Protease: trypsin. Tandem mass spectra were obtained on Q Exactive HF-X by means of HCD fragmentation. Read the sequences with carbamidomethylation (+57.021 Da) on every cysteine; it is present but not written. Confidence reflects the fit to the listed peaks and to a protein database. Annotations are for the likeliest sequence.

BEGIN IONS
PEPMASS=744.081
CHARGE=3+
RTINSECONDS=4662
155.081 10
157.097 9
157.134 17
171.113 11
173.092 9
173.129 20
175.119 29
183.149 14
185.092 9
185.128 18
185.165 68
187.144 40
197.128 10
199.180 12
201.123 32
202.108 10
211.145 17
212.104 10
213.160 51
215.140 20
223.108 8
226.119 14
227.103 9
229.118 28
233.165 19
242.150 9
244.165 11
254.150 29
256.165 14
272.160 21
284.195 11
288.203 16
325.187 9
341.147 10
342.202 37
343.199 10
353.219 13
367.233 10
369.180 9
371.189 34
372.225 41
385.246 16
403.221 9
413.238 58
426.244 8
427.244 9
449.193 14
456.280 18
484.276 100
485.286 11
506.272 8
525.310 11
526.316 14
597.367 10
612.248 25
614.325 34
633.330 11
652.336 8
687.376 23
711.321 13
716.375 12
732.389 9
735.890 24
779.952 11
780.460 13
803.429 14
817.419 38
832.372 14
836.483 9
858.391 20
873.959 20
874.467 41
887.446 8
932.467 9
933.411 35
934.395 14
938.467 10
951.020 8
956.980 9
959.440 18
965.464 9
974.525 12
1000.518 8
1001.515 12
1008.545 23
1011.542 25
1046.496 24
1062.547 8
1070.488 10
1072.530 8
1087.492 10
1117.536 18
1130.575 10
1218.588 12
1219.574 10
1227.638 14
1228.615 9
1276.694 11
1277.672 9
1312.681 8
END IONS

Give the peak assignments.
{"372.23": "y3", "633.33": "y5", "803.43": "y7", "874.47": "y8", "1011.54": "y9", "506.27": "y9 2+", "1312.68": "y12", "735.89": "y14 2+", "817.42": "y15 2+", "873.96": "y16 2+", "213.16": "b2", "284.20": "b3", "1000.52": "y19-H2O 2+", "353.22": "b4-H2O", "185.17": "a2", "242.15": "int AAV", "254.15": "int LAS-H2O", "272.16": "int LAS", "385.25": "int LASL"}

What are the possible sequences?
VLASLIYSASTLHAAVNFPQK
Est. probability: 0.99

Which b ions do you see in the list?
b2 and b3.

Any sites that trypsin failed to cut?
Missed cleavages: none.

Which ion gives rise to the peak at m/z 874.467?
You are looking at y8 at m/z 874.467, which corresponds to the last 8 residues (AAVNFPQK), charge 1+.

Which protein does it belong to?
Lipoxygenase (LOX1, D7G112), residues 624 to 644.